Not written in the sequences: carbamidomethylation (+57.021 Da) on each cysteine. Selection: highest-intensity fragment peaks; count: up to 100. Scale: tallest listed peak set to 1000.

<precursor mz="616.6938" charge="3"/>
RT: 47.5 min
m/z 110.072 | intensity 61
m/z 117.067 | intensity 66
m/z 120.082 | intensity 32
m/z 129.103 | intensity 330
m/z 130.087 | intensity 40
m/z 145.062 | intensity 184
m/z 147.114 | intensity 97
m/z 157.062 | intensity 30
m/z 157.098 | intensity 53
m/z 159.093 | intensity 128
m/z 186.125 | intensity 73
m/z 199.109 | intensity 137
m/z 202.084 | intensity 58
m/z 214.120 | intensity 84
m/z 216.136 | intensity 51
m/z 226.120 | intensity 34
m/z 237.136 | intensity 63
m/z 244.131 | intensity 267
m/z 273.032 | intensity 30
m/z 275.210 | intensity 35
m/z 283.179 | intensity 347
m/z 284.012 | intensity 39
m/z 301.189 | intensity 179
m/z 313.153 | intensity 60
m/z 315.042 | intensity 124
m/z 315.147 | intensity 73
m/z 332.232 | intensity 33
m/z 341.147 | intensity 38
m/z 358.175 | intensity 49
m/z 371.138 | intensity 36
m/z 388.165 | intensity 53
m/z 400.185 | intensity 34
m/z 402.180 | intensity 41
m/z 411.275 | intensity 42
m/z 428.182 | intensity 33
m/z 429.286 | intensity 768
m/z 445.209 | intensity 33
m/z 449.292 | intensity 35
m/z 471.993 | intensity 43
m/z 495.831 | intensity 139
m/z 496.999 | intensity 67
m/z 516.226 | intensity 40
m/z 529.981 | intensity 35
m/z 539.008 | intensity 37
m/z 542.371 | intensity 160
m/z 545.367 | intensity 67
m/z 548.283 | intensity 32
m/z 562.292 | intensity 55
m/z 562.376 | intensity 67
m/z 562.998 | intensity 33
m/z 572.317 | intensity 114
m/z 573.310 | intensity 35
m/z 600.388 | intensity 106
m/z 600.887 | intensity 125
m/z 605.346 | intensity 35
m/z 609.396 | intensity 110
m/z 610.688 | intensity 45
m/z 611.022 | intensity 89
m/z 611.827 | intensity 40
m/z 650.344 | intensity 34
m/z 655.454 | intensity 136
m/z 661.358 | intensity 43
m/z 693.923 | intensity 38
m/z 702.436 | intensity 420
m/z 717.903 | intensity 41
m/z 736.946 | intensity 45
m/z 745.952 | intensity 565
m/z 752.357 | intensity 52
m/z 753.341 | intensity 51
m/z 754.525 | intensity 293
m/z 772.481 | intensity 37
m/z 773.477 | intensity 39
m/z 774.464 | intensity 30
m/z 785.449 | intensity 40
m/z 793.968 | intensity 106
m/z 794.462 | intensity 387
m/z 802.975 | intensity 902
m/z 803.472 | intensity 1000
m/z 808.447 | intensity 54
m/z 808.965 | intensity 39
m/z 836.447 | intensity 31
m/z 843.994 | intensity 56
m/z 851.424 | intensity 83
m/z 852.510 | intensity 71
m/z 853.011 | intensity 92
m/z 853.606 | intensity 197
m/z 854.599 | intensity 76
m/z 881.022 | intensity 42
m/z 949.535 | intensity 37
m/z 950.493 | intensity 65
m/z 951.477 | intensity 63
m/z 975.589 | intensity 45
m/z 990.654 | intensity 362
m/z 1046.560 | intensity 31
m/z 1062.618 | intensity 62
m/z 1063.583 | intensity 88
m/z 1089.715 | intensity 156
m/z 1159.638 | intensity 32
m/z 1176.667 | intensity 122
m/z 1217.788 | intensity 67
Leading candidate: SGVNSWQVHVVLLPGKK
Match confidence: very strong
Mods: none; Precursor error: +9.6 ppm; Intensity explained: 76%
Ions assigned:
110.072,H immonium
117.067,a2
129.103,y1-18
130.087,y1-17
145.062,b2
147.114,y1
157.098,int GV
159.093,W immonium
186.125,int GK
202.084,int NS
214.120,int VN
216.136,a3
226.120,b3-18
237.136,int VH
244.131,b3
275.210,y2
283.179,int PGK
315.147,int WQ
332.232,y3
341.147,b4-17
358.175,b4
388.165,int NSW
402.180,int SWQ
411.275,y4-18
428.182,b5-17
429.286,y4
445.209,b5
449.292,int HVVL
495.831,y9^2+
516.226,int NSWQ
542.371,y5
545.367,y10^2+
600.887,y11-17^2+
609.396,y11^2+
610.688,p-18^3+
611.022,p-17^3+
655.454,y6
693.923,y12-17^2+
702.436,y12^2+
736.946,y13-18^2+
745.952,y13^2+
754.525,y7
793.968,y14-18^2+
794.462,y14-17^2+
802.975,y14^2+
803.472,y14^2+ M+1
843.994,y15-17^2+
852.510,y15^2+
853.011,y15^2+ M+1
881.022,y16^2+
990.654,y9
1089.715,y10
1217.788,y11

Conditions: The origin of the sample is Homo sapiens. Protease: trypsin. Fragment ions were generated by HCD.